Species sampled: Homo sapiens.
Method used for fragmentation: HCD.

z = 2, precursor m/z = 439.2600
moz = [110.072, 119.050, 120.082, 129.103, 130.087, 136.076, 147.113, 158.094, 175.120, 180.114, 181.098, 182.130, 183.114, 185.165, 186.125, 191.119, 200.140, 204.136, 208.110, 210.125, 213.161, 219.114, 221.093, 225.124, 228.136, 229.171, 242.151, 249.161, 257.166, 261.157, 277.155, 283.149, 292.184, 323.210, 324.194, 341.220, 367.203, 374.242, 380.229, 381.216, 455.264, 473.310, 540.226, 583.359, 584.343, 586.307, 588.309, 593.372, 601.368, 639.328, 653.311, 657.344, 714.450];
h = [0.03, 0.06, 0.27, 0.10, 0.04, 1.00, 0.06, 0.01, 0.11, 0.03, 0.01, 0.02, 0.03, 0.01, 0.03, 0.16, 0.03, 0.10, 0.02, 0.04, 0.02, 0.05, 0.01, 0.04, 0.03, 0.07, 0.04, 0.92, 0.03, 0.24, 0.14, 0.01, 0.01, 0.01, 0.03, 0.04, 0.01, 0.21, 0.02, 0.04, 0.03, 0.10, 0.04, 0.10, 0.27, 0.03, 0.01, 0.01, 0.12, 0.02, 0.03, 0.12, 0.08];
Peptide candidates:
  YLQVLGGK 90%
Modified residues: none | Molecular formula: C41H68N10O11 | Calculated monoisotopic mass: 876.5069 Da | Mass error: -1.7 ppm | Intensity explained: 70% | Backbone bonds with an ion: 7 of 7 | Taxon: Homo sapiens
Labelled peaks:
| m/z | ion |
|---|---|
| 129.10 | y1-18 |
| 130.09 | y1-17 |
| 136.08 | Imm-Y |
| 147.11 | y1 |
| 185.17 | VL-28 internal |
| 186.13 | y2-18 |
| 200.14 | QV-28 internal |
| 204.14 | y2 |
| 213.16 | VL internal |
| 228.14 | QV internal |
| 242.15 | LQ internal |
| 249.16 | a2 |
| 261.16 | y3 |
| 277.16 | b2 |
| 341.22 | LQV internal |
| 374.24 | y4 |
| 473.31 | y5 |
| 584.34 | y6-17 |
| 601.37 | y6 |
| 714.45 | y7 |